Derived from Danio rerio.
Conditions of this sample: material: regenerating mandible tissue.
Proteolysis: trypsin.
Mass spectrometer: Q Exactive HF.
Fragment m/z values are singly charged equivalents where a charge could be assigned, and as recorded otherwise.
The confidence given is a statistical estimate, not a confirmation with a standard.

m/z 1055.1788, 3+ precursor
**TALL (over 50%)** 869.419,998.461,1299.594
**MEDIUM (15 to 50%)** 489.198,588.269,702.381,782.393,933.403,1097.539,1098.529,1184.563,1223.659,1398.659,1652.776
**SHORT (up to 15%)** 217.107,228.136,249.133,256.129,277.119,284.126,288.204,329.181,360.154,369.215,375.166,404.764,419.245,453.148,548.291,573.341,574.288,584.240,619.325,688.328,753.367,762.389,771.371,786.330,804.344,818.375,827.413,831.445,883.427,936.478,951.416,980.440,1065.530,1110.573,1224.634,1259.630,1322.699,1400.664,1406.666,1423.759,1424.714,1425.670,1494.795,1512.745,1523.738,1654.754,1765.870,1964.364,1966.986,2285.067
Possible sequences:
#1 (pyro)-QTFEVDTFKPFTVEIVDSVESYAEMLR [99%]
Modifications: cyclisation to pyroglutamate on the N-terminus
Precursor mass error: +1.2 ppm
Explained intensity: 69%
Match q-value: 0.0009
Source protein: Phosphoglucomutase-1 (pgm1, Q7SXW7)
Position in protein: 173-199
Organism: Danio rerio
Matched peaks: y2 288.204 | y3 419.245 | y4 548.291 | y5 619.325 | y6 782.393 | y7 869.419 | y8 998.461 | y9 1097.539 | y10 1184.563 | y11 1299.594 | y12 1398.659 | b3 360.154 | b4 489.198 | b5 588.269 | b7 804.344 | b8 951.416 | b13 1523.738 | b13(2+) 762.389 | b14 1652.776 | b15 1765.870 | b15(2+) 883.427 | y8-H2O 980.440 | b7-H2O 786.330 | b8-H2O 933.403 | b12-H2O 1406.666 | b13-H2O(2+) 753.367 | b14-NH3(2+) 818.375 | int FE 277.119 | int PFTVE 574.288